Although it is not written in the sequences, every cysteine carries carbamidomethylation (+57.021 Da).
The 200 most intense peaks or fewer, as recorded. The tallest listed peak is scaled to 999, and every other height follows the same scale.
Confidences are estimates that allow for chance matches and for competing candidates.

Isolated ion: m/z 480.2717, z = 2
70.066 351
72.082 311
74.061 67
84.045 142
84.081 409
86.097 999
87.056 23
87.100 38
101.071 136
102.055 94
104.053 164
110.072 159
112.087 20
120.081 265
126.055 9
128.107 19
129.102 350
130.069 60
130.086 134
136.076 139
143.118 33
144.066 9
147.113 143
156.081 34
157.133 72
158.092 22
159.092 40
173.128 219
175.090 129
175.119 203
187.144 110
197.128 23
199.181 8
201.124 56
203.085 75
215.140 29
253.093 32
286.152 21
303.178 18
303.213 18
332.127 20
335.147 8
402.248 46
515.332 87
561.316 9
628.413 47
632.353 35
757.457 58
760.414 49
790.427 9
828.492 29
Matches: {"MAEILVQR": "confident"}
PTMs: none
Molecular formula: C41H74N12O12S
Monoisotopic mass: 958.5270 Da
Matched intensity: 48%
Bond coverage: 7 of 7
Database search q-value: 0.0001
Observed mass: 958.529 Da
Marked peaks: 175.119 -> y1 +R, 303.178 -> y2 +Q, 402.248 -> y3 +V, 515.332 -> y4 +L, 628.413 -> y5 +I, 757.457 -> y6 +E, 828.492 -> y7 +A, 203.085 -> b2 +MA, 332.127 -> b3 +E, 158.092 -> y1-NH3, 286.152 -> y2-NH3, 175.090 -> a2, 72.082 -> Imm-V, 84.045 -> Imm-E-H2O, 86.097 -> Imm-L/I, 101.071 -> Imm-Q, 102.055 -> Imm-E, 104.053 -> Imm-M, 112.087 -> Imm-R-NH3, 87.100 -> Imm-L/I isotope

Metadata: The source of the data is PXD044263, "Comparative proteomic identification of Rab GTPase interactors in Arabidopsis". The sample was sourced from Arabidopsis thaliana. Sample conditions: strain: Col-0; material: roots; treatment: naphthyl acetic acid; dose: 5 µM; time: 3 days after treatment (17 days growth); medium: 0.3x Murashige and Skoog, 1% sucrose, liquid; extract: anti-GFP co-immunoprecipitation of crosslinked microsomes. Digestion of the proteins employed trypsin. Tandem mass spectra were obtained on Q Exactive.